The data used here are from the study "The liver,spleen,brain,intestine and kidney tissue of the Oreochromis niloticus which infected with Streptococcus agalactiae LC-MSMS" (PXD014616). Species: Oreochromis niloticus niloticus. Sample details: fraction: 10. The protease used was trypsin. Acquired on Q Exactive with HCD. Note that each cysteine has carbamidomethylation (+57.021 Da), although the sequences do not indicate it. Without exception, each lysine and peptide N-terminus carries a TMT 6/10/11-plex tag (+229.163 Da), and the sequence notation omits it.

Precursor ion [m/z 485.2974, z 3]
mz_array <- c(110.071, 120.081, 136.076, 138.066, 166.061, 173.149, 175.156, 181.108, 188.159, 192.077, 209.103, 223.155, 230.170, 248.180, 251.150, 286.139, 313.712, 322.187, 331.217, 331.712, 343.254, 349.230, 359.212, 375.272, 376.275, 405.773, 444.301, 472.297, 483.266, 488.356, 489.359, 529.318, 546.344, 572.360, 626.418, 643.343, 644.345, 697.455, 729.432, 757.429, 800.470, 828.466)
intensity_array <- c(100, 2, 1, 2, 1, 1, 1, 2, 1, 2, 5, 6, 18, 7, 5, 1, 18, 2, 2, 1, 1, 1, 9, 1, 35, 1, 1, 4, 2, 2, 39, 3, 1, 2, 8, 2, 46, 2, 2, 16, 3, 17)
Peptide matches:
- EIGDLAHLK - near certain
PTMs: only the fixed ones
Precursor error: -0.2 ppm
Matched intensity: 92%
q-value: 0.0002
From protein: Ras suppressor protein 1 (RSU1, I3KD10)
Residues: 181-189
Organism: Oreochromis niloticus
Residues the ladder does not order: none
Explained peaks:
* 110.071 = immonium H
* 644.345 = b4
* 489.359 = y2
* 376.275 = y1
* 313.712 = y3^2+
* 230.170 = whole tag
* 828.466 = b6
* 757.429 = b5
* 359.212 = b1
* 626.418 = y3
* 223.155 = internal-HL-CO
* 209.103 = internal-AH
* 251.150 = internal-HL
* 472.297 = b2
* 529.318 = b3
* 800.470 = a6
* 181.108 = internal-AH-CO
* 697.455 = y4
* 331.217 = a1
* 729.432 = a5
* 322.187 = internal-LAH
* 483.266 = b7^2+
* 349.230 = y4^2+
* 444.301 = a2
* 286.139 = internal-IGD
* 405.773 = y5^2+